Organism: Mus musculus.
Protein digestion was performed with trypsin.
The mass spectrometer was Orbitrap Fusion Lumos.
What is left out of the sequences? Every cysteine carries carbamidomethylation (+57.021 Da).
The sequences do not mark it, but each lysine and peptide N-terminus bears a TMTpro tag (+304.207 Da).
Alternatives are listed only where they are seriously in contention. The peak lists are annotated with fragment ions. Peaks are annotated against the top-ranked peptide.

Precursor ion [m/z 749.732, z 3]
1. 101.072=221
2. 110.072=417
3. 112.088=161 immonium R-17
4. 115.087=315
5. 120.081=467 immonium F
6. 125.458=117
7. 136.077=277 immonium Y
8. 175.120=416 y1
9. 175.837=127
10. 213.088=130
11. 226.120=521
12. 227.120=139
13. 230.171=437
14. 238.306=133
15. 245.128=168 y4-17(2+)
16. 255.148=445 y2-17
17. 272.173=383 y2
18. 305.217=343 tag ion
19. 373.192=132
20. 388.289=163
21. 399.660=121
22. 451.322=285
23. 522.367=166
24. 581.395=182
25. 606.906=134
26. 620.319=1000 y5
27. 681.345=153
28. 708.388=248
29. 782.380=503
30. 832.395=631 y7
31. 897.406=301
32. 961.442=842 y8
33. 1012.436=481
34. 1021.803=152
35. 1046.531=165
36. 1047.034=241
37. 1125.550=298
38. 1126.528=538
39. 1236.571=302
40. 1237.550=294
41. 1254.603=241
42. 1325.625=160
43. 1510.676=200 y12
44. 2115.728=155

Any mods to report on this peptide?
No, nothing to report.

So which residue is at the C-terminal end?
Arginine, written R.

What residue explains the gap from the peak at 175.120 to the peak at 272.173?
The gap is 97.053, which matches proline (P), residue mass 97.053.

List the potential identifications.
KWFTDEPDNAYPR (almost certain)

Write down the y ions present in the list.
y1, y2, y5, y7, y8 and y12.

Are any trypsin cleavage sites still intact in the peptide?
1, after K1.

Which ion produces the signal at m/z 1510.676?
The signal at m/z 1510.676 corresponds to y12, namely the last 12 residues (WFTDEPDNAYPR), charge 1+.